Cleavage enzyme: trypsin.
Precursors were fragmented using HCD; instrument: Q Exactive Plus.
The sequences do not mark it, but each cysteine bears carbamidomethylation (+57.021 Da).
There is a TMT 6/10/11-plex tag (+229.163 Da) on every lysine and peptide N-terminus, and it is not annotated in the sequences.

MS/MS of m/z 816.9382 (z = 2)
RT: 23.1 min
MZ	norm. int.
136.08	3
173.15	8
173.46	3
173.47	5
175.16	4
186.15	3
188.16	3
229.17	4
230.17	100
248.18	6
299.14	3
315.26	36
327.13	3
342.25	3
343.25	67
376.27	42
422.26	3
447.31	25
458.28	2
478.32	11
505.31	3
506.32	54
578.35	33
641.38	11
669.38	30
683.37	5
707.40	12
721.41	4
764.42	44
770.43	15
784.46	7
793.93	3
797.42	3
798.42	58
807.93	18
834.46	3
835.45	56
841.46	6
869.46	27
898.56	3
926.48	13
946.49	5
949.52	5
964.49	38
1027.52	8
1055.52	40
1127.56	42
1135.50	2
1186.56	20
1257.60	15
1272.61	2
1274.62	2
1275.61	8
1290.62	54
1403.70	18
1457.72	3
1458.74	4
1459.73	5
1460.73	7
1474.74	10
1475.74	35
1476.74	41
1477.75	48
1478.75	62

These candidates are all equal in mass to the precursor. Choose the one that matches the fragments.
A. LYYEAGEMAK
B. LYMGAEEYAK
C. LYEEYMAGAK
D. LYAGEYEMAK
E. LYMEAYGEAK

Answer: A
The counts of b and y ions that match are 18 for A, 8 for B, 10 for C, 12 for D and 8 for E.

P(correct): 99%
Annotation:
136.08: Imm-Y
230.17: tag ion
299.14: internal-YY-CO
315.26: a1
327.13: internal-YY
343.25: b1
376.27: y1
447.31: y2
478.32: a2
506.32: b2
578.35: y3
641.38: a3
669.38: b3
707.40: y4
764.42: y5
770.43: a4
798.42: b4
807.93: parent-H2O++
835.45: y6
841.46: a5
869.46: b5
926.48: b6
946.49: y7-H2O
964.49: y7
1027.52: a7
1055.52: b7
1127.56: y8
1186.56: b8
1257.60: b9
1272.61: y9-H2O
1290.62: y9